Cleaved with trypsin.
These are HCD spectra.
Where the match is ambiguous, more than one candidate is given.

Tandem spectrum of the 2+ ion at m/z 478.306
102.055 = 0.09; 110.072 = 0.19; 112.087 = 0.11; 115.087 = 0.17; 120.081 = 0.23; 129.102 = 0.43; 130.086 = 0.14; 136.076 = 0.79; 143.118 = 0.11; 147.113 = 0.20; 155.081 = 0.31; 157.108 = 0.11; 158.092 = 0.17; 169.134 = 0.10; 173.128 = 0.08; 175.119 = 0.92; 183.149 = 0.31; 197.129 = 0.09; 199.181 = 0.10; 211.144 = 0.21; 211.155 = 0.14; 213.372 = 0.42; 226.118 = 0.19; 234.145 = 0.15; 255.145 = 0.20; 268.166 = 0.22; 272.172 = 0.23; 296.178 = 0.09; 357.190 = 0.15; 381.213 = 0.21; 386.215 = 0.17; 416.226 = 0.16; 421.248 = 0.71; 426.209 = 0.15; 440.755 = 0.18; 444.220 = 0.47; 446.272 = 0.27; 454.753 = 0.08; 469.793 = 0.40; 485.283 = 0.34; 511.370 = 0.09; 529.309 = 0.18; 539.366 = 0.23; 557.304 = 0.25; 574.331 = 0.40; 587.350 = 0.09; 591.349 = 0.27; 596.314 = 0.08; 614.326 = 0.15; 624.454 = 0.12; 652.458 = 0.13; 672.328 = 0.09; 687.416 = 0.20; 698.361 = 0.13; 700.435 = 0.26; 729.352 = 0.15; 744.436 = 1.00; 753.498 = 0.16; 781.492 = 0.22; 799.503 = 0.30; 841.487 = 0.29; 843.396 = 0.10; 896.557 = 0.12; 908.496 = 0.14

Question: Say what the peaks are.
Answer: 175.119: y1, 587.350: y5, 700.435: y6, 799.503: y7, 539.366: b5, 781.492: b7, 157.108: y1-H2O, 158.092: y1-NH3, 511.370: a5, 753.498: a7, 469.793: precursor-NH3++, 102.055: imm. E, 112.087: imm. R-NH3

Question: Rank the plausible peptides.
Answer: RVLGLLER
Reliability: high, 99%
Competing matches: none found

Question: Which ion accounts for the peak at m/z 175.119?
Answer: m/z 175.119: y1, the last residue (R), charge 1+.

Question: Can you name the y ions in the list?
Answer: y1, y5, y6 and y7.

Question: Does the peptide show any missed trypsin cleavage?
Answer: The number of missed sites is 1: after R1.

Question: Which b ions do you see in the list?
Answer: b5 and b7.